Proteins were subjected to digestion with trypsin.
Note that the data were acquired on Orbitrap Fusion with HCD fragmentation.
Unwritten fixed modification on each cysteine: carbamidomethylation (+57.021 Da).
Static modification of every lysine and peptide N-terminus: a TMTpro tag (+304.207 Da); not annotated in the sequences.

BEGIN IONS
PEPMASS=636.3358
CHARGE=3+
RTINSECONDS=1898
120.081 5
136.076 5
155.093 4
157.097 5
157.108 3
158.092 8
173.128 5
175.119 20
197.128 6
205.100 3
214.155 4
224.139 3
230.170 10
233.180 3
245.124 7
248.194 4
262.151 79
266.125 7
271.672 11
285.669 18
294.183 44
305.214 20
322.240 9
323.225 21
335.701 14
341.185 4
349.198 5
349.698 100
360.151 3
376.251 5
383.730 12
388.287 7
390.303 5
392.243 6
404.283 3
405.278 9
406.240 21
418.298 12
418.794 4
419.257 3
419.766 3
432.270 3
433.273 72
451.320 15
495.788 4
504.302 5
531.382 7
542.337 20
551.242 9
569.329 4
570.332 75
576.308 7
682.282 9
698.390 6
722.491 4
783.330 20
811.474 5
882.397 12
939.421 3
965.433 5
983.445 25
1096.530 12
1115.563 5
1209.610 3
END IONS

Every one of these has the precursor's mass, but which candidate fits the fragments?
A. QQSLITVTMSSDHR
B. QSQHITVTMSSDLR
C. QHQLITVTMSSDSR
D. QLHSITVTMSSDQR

It's C: QHQLITVTMSSDSR. Matched b and y fragment ions: 2 for A, 2 for B, 16 for C and 3 for D.

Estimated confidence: 0.99
Fragment assignments:
157.108	y(1)-18
158.092	y(1)-17
175.119	y(1)
245.124	y(2)-17
262.151	y(2)
266.125	internal-HQ
285.669	b(2)^2
305.214	whole tag
341.185	b(3)-17^2
349.698	b(3)^2
360.151	y(3)-17
405.278	a(1)
406.240	b(4)^2
433.273	b(1)
504.302	b(6)-18^2
542.337	a(2)
551.242	y(5)
570.332	b(2)
682.282	y(6)
698.390	b(3)
783.330	y(7)
811.474	b(4)
882.397	y(8)
965.433	y(9)-18
983.445	y(9)
1096.530	y(10)
1209.610	y(11)